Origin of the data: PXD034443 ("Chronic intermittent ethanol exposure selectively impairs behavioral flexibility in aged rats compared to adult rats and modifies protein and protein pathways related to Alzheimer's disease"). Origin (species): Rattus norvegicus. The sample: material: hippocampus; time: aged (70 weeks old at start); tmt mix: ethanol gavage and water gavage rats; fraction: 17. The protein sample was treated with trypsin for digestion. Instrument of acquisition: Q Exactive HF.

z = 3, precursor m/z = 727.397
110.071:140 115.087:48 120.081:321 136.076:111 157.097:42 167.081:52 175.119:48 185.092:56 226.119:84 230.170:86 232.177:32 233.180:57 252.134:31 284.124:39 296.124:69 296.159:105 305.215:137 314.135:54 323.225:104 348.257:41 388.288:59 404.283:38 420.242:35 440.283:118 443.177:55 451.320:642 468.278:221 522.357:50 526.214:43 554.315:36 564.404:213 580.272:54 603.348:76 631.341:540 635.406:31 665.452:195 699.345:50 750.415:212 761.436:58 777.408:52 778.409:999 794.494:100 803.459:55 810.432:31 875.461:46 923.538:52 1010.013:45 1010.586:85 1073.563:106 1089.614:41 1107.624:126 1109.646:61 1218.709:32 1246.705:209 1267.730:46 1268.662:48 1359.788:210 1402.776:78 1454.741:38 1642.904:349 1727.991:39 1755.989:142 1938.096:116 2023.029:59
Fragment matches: 451.320 -> y1; 564.404 -> y2; 665.452 -> y3; 794.494 -> y4; 923.538 -> y5; 1107.624 -> y7; 554.315 -> y7++; 1402.776 -> y10; 468.278 -> b1; 631.341 -> b2; 778.409 -> b3; 875.461 -> b4; 1073.563 -> b6; 1089.614 -> y7-H2O; 440.283 -> a1; 603.348 -> a2; 750.415 -> a3; 157.097 -> internal PS-CO; 167.081 -> internal PS-H2O; 185.092 -> internal PS; 296.124 -> internal PSE-H2O; 296.159 -> internal PPT; 314.135 -> internal PSE; 443.177 -> internal PSEE; 120.081 -> imm F; 136.076 -> imm Y; 305.215 -> whole tag
Match: (tmtpro)-YYFPPTPSEETLK(tmtpro)
Posterior probability: 0.99
Calculated monoisotopic mass: 2179.1698 Da | Backbone bonds with an ion: 10 of 12 | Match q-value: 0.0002 | Measured neutral mass: 2179.169 Da